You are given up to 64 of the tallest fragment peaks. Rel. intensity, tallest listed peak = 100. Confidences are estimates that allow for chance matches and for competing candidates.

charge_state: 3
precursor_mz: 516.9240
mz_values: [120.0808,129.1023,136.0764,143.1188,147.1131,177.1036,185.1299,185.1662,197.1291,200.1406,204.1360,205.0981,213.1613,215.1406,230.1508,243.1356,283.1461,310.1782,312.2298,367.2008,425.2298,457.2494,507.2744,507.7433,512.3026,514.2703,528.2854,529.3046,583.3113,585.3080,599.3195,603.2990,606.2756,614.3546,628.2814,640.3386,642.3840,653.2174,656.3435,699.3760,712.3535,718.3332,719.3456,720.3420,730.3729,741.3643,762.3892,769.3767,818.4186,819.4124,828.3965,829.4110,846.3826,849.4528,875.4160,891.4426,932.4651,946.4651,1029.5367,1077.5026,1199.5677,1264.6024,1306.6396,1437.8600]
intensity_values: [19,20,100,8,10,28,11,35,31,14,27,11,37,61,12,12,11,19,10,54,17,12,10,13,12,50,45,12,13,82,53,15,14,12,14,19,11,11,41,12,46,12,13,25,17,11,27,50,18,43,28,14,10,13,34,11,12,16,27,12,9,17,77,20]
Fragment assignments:
- y1, 204.1360
- y2, 367.2008
- y3, 514.2703
- y4, 585.3080
- y5, 656.3435
- y6, 819.4124
- y8, 1077.5026
- y9^2, 603.2990
- y10, 1306.6396
- b2, 243.1356
- b6, 730.3729
- b5-H2O, 583.3113
- b6-H2O, 712.3535
- b7-H2O, 875.4160
- b8-H2O, 946.4651
- a2, 215.1406
- int. TK, 230.1508
- imm. F, 120.0808
- imm. Y, 136.0764
Peptide call: EITKEEYAAFYK(cam) [65%]

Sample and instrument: Species: Diplonema papillatum. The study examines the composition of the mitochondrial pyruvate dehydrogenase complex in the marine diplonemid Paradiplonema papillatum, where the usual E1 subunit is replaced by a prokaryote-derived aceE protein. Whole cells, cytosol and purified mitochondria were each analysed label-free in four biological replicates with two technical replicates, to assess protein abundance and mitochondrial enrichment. Sample details: strain: ATCC 50162; material: cells; medium: ocean salt medium with 1% horse serum and 0.04% yeast extract; time: late exponential phase. For digestion, trypsin was used. MS/MS acquired on LTQ Orbitrap Elite. Fragment peaks have been charge-reduced to 1+ wherever their charge could be determined.